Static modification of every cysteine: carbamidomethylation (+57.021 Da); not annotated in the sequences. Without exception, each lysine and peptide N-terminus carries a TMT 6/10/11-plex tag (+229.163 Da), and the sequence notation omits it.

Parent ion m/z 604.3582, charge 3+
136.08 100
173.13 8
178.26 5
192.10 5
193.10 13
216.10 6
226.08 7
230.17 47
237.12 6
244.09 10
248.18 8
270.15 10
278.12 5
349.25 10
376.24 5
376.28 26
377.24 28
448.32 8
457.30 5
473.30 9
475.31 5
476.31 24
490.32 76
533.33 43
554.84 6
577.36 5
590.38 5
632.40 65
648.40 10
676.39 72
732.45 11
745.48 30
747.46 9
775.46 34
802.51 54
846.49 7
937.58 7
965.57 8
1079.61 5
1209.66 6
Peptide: FVGVLGYNEINK
Est. probability: 99%
Next best: none
Modified residues: only the fixed ones
Chemical formula: C79[13C]8H137N17[15N]2O22
Monoisotopic mass: 1810.0395 Da
Error: +7.3 ppm
Share of listed intensity explained: 73%
Species: Desulfitobacterium hafniense
Precursor neutral mass: 1810.053 Da
Assignments:
imm(Y) 136.08
int(NE-CO) 216.10
int(NE-H2O) 226.08
intact tag 230.17
int(NE) 244.09
int(YN) 278.12
a(1) 349.25
y(1) 376.28
b(1) 377.24
a(2) 448.32
y(2)-NH3 473.30
b(2) 476.31
y(2) 490.32
b(3) 533.33
b(4) 632.40
y(4) 732.45
b(5) 745.48
b(6) 802.51
y(5) 846.49
a(7) 937.58
b(7) 965.57
b(8) 1079.61

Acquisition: The sample under study is from Desulfitobacterium hafniense DCB-2. The sample: strain: DCB-2; material: cells; extract: OFF-Gel peptide fraction; fraction: 07. The digestion used trypsin. Instrument: Orbitrap Fusion Lumos; fragmentation: HCD.